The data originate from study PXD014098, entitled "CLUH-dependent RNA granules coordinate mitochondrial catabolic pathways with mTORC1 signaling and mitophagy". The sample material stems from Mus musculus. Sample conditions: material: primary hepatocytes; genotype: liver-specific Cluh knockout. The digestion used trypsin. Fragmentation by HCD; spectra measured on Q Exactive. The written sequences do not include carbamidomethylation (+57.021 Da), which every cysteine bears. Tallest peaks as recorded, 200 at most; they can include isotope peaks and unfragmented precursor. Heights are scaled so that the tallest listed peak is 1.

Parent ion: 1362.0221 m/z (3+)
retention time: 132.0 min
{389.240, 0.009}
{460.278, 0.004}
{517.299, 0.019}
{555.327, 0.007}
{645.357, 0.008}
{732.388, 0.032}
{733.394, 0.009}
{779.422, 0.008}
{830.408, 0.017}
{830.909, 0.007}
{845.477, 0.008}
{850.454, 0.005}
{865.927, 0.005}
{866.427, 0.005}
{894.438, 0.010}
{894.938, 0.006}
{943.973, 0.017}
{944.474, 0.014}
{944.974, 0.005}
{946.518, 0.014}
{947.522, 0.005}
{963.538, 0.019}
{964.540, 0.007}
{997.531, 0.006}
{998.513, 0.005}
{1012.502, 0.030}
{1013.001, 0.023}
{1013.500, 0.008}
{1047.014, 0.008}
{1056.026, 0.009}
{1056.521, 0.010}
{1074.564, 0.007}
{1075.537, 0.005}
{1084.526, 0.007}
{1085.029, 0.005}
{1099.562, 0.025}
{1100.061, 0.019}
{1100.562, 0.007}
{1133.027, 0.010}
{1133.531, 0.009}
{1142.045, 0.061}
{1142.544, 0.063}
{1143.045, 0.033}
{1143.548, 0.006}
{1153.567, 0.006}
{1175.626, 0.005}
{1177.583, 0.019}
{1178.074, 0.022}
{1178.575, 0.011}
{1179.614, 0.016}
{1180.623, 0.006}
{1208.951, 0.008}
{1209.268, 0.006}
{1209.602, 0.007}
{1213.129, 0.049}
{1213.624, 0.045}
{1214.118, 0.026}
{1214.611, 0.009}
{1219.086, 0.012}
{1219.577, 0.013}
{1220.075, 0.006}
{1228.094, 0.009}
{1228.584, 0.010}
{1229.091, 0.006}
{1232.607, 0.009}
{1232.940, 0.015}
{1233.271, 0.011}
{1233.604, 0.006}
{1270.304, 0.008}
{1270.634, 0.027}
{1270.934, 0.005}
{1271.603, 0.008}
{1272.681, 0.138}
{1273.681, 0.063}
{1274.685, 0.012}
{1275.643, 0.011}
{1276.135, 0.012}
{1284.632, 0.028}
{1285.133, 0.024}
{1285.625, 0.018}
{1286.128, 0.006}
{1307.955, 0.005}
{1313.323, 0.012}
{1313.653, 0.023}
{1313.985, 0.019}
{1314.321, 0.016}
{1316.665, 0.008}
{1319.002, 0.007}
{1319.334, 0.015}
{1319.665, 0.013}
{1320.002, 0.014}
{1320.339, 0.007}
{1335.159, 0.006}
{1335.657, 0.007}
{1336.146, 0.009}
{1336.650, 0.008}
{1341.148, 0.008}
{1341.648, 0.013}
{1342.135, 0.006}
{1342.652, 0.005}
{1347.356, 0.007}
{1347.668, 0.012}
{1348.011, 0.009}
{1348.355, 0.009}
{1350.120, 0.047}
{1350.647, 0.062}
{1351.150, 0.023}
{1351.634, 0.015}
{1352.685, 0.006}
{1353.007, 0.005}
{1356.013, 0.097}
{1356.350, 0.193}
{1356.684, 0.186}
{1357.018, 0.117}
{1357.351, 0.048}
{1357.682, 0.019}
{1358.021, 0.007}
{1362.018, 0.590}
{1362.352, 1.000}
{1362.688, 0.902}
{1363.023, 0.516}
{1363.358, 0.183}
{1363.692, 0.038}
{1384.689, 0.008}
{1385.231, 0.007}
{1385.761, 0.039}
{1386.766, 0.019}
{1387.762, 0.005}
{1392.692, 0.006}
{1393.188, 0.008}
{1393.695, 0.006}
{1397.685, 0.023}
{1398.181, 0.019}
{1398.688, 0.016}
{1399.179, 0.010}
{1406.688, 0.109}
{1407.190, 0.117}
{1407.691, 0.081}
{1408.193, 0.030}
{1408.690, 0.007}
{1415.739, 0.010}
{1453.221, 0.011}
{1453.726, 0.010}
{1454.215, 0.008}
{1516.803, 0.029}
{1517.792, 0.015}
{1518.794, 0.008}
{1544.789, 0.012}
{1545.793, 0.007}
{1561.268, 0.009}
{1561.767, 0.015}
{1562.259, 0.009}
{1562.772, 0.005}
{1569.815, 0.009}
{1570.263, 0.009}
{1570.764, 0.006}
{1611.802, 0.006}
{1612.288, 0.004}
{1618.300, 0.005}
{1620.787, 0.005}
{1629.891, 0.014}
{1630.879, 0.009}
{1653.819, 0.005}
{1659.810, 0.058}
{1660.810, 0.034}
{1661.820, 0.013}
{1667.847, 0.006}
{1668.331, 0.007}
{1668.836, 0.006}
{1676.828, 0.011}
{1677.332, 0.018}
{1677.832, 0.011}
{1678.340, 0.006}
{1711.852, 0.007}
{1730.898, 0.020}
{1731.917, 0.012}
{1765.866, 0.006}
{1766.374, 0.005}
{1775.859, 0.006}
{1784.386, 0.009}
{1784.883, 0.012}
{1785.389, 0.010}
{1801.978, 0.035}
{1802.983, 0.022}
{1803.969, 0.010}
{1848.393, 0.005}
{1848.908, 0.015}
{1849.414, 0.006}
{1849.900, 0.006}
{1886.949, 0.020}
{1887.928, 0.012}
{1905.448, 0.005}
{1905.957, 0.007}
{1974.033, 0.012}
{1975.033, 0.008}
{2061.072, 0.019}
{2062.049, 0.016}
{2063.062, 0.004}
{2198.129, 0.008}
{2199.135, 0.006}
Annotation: 389.240 [y3 +IEK], 460.278 [y4 +A], 517.299 [y5 +G], 645.357 [y6 +Q], 732.388 [y7 +S], 845.477 [y8 +I], 946.518 [y9 +T], 1074.564 [y10 +Q], 1175.626 [y11 +T], 1272.681 [y12 +P], 1385.761 [y13 +L], 1516.803 [y14 +M], 1629.891 [y15 +L], 1801.978 [y17 +AT], 1974.033 [y19 +GD], 2061.072 [y20 +S], 2198.129 [y21 +H], 1099.562 [y21++], 1213.129 [y24++ +AGV], 1270.634 [y25++ +D], 1335.159 [y26++ +E], 1384.689 [y27++ +V], 1453.221 [y28++ +H], 1561.268 [y30++ +SE], 1319.002 [y38+++], 555.327 [b5], 779.422 [b7 +SH], 850.454 [b8 +A], 963.538 [b9 +I], 1179.614 [b11 +SE], 1316.665 [b12 +H], 1415.739 [b13 +V], 1544.789 [b14 +E], 1659.810 [b15 +D], 830.408 [b15++], 865.927 [b16++ +A], 894.438 [b17++ +G], 1886.949 [b18 +V], 943.973 [b18++], 1012.502 [b19++ +H], 1056.026 [b20++ +S], 1084.526 [b21++ +G], 1142.045 [b22++ +D], 1228.094 [b24++ +AT], 1284.632 [b25++ +L], 1406.688 [b27++ +ML], 1676.828 [b32++], 1784.386 [b34++ +SQ], 1848.393 [b36++ +GA], 1047.014 [b20-H2O++], 1075.537 [b21-H2O++], 1133.027 [b22-H2O++], 1219.086 [b24-H2O++], 1341.148 [b26-H2O++], 1397.685 [b27-H2O++], 1611.802 [b31-NH3++], 1667.847 [b32-H2O++], 1711.852 [b33-NH3++], 1775.859 [b34-NH3++], 1356.013 [prec-H2O+++], 1362.018 [prec+++], 733.394 [y7 iso1], 830.909 [b15++ iso1], 866.427 [b16++ iso1], 894.938 [b17++ iso1], 944.474 [b18++ iso1], 944.974 [b18++ iso2], 947.522 [y9 iso1], 964.540 [b9 iso1], 1013.001 [b19++ iso1], 1013.500 [b19++ iso2], 1056.521 [b20++ iso1], 1085.029 [b21++ iso1], 1100.061 [y21++ iso1], 1100.562 [y21++ iso2], 1133.531 [b22-H2O++ iso1], 1142.544 [b22++ iso1], 1143.045 [b22++ iso2], 1143.548 [b22++ iso3], 1180.623 [b11 iso1], 1213.624 [y24++ iso1], 1214.118 [y24++ iso2], 1214.611 [y24++ iso3], 1273.681 [y12 iso1], 1274.685 [y12 iso2], 1285.133 [b25++ iso1], 1285.625 [b25++ iso2], 1286.128 [b25++ iso3], 1319.334 [y38+++ iso1], 1319.665 [y38+++ iso2], 1320.002 [y38+++ iso3], 1335.657 [y26++ iso1], 1341.648 [b26-H2O++ iso1], 1356.350 [prec-H2O+++ iso1], 1356.684 [prec-H2O+++ iso2], 1357.018 [prec-H2O+++ iso3], 1362.352 [prec+++ iso1], 1362.688 [prec+++ iso2], 1363.023 [prec+++ iso3], 1386.766 [y13 iso1], 1387.762 [y13 iso2], 1398.181 [b27-H2O++ iso1], 1398.688 [b27-H2O++ iso2], 1399.179 [b27-H2O++ iso3], 1407.190 [b27++ iso1], 1407.691 [b27++ iso2], 1408.193 [b27++ iso3], 1453.726 [y28++ iso1], 1545.793 [b14 iso1], 1561.767 [y30++ iso1], 1562.259 [y30++ iso2], 1562.772 [y30++ iso3], 1660.810 [b15 iso1], 1661.820 [b15 iso2], 1677.332 [b32++ iso1], 1677.832 [b32++ iso2], 1678.340 [b32++ iso3], 1784.883 [b34++ iso1], 1785.389 [b34++ iso2], 1802.983 [y17 iso1], 1848.908 [b36++ iso1], 1849.414 [b36++ iso2], 1975.033 [y19 iso1], 2199.135 [y21 iso1]
Candidate peptides:
  EGRVISHAISEHVEDAGVHSGDATLMLPTQTISQGAIEK | 0.99
Elemental formula: C173H283N51O61S; Mass error: +2.8 ppm; Backbone bonds with an ion: 30 of 38; Order taken from the database: G2-I5, S6-H7, S10-E11, A23-T24, I37-K39